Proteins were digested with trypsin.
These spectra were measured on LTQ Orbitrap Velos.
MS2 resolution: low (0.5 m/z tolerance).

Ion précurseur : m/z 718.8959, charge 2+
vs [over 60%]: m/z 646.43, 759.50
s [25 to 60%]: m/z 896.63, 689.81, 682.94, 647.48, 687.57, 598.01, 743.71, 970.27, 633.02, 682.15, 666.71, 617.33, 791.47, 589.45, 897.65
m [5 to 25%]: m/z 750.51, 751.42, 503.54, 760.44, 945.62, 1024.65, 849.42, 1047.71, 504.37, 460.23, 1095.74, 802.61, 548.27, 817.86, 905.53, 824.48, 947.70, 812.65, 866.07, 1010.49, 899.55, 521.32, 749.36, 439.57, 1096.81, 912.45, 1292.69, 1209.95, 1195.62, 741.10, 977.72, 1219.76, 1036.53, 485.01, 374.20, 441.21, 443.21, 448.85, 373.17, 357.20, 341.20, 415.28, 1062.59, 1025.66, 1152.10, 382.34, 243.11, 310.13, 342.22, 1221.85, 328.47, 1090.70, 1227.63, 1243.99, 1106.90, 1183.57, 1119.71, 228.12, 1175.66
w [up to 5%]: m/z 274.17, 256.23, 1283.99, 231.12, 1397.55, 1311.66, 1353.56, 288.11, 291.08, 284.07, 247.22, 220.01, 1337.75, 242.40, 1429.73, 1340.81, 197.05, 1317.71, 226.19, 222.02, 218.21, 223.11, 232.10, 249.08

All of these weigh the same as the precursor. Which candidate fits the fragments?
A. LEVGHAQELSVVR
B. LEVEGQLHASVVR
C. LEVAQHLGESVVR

LEVAQHLGESVVR (C). Totals of matched b and y ions: 10 for A, 9 for B and 16 for C.

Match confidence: almost certain, 99%
Ion assignments:
- b2-NH3+, 226.19
- b2+, 243.11
- y2-H2O+, 256.23
- y2+, 274.17
- y8++, 448.85
- y4+, 460.23
- y10++, 548.27
- y5+, 589.45
- y11++, 598.01
- y6+, 646.43
- y6+ M+1, 647.48
- y7+, 759.50
- y7+ M+1, 760.44
- b7+, 791.47
- y8+, 896.63
- y8+ M+1, 897.65
- b9+, 977.72
- y9+, 1024.65
- y9+ M+1, 1025.66
- y10+, 1095.74
- y10+ M+1, 1096.81